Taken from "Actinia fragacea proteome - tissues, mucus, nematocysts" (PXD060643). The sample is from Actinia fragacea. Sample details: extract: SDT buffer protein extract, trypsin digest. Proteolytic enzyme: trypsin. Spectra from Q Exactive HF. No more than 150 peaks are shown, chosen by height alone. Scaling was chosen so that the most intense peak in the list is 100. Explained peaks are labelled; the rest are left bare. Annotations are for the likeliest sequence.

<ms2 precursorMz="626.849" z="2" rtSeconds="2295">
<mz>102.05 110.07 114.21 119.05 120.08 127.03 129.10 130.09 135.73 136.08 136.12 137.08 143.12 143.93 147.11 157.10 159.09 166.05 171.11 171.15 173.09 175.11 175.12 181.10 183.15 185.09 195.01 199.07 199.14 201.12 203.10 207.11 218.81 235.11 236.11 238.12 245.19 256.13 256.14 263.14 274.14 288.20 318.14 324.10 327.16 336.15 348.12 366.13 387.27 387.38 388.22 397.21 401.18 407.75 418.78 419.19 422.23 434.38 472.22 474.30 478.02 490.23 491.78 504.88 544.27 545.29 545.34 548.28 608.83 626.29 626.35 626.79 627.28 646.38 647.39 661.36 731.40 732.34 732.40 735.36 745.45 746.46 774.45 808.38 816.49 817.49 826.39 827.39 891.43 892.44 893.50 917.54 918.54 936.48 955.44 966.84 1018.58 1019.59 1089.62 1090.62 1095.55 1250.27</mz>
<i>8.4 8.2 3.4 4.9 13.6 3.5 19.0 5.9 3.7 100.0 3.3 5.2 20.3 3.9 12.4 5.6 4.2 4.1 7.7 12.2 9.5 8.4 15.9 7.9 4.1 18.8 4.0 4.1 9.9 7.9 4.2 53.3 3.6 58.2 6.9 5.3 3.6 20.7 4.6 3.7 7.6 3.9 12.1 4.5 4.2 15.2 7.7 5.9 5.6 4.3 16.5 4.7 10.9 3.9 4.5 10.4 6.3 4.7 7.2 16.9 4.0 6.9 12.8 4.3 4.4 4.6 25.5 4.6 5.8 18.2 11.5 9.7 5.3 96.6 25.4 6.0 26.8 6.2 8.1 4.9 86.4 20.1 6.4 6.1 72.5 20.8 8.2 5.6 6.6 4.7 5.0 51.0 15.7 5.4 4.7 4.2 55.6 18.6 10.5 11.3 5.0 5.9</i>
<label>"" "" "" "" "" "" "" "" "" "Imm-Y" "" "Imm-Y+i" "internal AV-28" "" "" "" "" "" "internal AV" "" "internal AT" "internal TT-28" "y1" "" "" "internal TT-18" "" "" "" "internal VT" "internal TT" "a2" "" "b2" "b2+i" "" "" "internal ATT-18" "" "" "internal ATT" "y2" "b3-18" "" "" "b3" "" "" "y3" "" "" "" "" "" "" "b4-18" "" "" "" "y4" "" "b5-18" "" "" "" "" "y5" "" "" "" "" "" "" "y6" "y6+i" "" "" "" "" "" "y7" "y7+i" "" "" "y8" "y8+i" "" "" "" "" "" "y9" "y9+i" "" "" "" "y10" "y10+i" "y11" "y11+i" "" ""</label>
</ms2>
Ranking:
1) YATTAVTASVLR (prob. 99%)
Chemical formula: C55H93N15O18; Calculated monoisotopic mass: 1251.6823 Da; Backbone bonds with an ion: 11 of 11; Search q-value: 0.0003; Observed mass: 1251.683 Da; Stretches of unproven order: none